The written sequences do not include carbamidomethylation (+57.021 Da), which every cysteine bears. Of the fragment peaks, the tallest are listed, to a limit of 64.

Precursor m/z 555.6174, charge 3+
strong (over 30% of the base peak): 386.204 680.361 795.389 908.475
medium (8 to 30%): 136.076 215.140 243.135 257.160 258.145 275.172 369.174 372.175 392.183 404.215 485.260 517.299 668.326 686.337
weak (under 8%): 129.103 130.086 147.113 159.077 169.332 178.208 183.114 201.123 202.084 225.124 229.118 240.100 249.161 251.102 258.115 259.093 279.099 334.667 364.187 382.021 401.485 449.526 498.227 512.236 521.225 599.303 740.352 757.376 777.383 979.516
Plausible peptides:
1. LEELNSALDYLEQK, confident, 99%
Modified residues: none
Calculated mass: 1663.8305 Da
Error: -0.1 ppm
Source protein: UPF0184 protein AAEL002161 (LOC113501569, A0A7E5WDR7)
Organism: Trichoplusia ni
Observed mass: 1663.830 Da
Order not shown by the fragments: L1-E2
Peaks accounted for: 129.103 is y(1)-H2O, 130.086 is y(1)-NH3, 136.076 is imm(Y), 147.113 is y(1), 159.077 is int SA, 201.123 is int LD-CO, 202.084 is int NS, 215.140 is a(2), 225.124 is b(2)-H2O, 229.118 is int LD, 243.135 is b(2), 251.102 is int DY-CO, 257.160 is y(2)-H2O, 258.145 is y(2)-NH3, 259.093 is int EE, 275.172 is y(2), 279.099 is int DY, 372.175 is b(3), 386.204 is y(3)-H2O, 392.183 is int LDY, 404.215 is y(3), 485.260 is b(4), 517.299 is y(4), 521.225 is int DYLE, 599.303 is b(5), 668.326 is b(6)-H2O, 680.361 is y(5), 686.337 is b(6), 740.352 is b(7)-NH3, 757.376 is b(7), 777.383 is y(6)-H2O, 795.389 is y(6), 908.475 is y(7), 979.516 is y(8)

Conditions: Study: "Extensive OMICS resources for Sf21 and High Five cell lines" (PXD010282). Species listed for the study: Spodoptera frugiperda and Trichoplusia ni. Conditions of this sample: strain: High Five; material: cells; extract: tryptic peptides, high pH reversed-phase prefractionated; method: MaxQuant Andromeda peak list, HCD FTMS. Peptides were produced with trypsin as the protease. The software merged each recognised isotope cluster into one peak at charge 1.